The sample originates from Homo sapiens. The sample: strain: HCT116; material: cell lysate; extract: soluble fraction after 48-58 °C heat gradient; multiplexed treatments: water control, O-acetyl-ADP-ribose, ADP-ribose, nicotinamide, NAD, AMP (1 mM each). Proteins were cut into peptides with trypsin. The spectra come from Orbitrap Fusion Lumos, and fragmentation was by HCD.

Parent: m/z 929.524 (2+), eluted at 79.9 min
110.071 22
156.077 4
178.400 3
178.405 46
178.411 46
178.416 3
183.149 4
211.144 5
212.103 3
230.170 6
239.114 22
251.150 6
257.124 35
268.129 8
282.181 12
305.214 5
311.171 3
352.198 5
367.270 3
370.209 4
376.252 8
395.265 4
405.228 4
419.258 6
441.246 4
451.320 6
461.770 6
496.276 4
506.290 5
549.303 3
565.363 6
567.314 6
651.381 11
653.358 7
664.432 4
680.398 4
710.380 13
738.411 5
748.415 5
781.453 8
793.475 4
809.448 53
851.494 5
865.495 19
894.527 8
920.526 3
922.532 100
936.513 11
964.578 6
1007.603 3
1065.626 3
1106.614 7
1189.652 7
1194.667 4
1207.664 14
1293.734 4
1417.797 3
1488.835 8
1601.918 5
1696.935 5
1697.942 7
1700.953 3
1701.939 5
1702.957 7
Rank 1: [+304.2071]-NSFGVIPSTPLAIHT, 99%
Chemical formula: C79[13C]7H137N19[15N]2O24
Matched intensity: 61%
Bonds covered: 11 of 14
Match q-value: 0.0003
Observed mass: 1857.033 Da
Specificity: one end was not made by the enzyme
Residues whose order the peaks leave open: P7-S8, P10-L11, H14-T15
Interpreted peaks: y2 +HT (257.124), y3 +I (370.209), y4 +A (441.246), y6 +PL (651.381), y9 +PST (936.513), b1 +[+304.2071]-N (419.258), b2 +S (506.290), b3 +F (653.358), b4 +G (710.380), b5 +V (809.448), b6 +I (922.532), b8 +PS (1106.614), b9 +T (1207.664), b11 +PL (1417.797), b12 +A (1488.835), b13 +I (1601.918), y2-H2O (239.114), y3-H2O (352.198), b9-H2O (1189.652), a5 (781.453), prec-H2O²⁺ (920.526), internal IP-CO (183.149), internal IP (211.144), internal IH (251.150), internal PLA (282.181), internal PLAI (395.265), internal PSTPL (496.276), internal PSTPLA (567.314), imm(H) (110.071), cleaved tag (305.214)